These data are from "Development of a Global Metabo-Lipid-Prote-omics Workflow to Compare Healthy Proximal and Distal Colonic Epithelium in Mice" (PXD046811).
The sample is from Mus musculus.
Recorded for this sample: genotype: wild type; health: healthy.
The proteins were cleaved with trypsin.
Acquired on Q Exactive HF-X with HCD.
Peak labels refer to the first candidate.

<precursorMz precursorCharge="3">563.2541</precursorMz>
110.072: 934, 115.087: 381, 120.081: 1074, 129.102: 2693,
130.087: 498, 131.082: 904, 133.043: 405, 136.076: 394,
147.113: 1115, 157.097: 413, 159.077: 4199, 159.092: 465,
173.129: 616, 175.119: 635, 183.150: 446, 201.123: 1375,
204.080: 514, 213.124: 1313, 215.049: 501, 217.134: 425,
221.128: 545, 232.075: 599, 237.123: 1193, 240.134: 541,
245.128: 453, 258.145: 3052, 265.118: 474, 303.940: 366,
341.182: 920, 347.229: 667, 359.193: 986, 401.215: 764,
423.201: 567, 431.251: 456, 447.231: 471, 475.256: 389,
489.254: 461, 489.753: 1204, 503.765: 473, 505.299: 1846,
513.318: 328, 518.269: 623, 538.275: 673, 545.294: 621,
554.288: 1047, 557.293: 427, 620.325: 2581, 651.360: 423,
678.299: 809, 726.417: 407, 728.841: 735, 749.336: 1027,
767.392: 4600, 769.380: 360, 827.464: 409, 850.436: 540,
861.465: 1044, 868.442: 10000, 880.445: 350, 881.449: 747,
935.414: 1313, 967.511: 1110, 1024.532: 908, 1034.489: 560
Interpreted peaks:
- 175.119: y1 +R
- 447.231: y4 +NAS
- 518.269: y5 +A
- 678.299: y6 +C[+57.0215]
- 749.336: y7 +A
- 935.414: y8 +W
- 1034.489: y9 +V
- 728.841: y13++
- 232.075: b2 +AC[+57.0215]
- 245.128: y2-NH3
- 204.080: a2
- 110.072: imm H
- 133.043: imm C(cam)
- 159.092: imm W
Call: AC[+57.0215]DLGHVWAC[+57.0215]ANASR, 0.90
PTMs: carbamidomethylation on C2 and carbamidomethylation on C10; Theoretical neutral mass: 1686.7355 Da; Precursor error: +2.9 ppm; Explained intensity: 14%; Cleavages seen: 8 of 14; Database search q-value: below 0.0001; Observed mass: 1686.740 Da; Residues whose order the peaks leave open: A1-C2, D3-H6, N12-S14